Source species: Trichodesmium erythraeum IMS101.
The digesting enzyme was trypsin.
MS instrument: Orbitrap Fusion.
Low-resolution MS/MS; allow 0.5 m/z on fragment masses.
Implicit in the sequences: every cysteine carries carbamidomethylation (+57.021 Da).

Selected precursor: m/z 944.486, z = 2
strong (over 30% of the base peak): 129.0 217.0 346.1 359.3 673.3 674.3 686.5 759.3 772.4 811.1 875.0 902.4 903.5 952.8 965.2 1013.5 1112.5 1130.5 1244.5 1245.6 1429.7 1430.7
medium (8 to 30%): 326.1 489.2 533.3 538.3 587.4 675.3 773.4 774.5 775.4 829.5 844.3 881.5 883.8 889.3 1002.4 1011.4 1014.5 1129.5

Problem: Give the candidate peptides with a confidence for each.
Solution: SEEIGKDQVEVSIDLAR
Assignment confidence: confident, 99%

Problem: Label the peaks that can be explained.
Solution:
| m/z | ion |
|---|---|
| 217.0 | b2 |
| 346.1 | b3 |
| 359.3 | y3 |
| 587.4 | y5 |
| 674.3 | y6 |
| 675.3 | y6 M+1 |
| 759.3 | b7 |
| 772.4 | y14^2 |
| 773.4 | y7 |
| 902.4 | y8 |
| 903.5 | y8 M+1 |
| 1129.5 | y10 |
| 1244.5 | y11 |
| 1245.6 | y11 M+1 |
| 1429.7 | y13 |

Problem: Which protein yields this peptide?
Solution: DUF3318 domain-containing protein (Tery_1525, Q115L6), residues 59 to 75.

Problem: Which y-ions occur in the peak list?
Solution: y3, y5, y6, y7, y8, y10, y11, y13 and y14.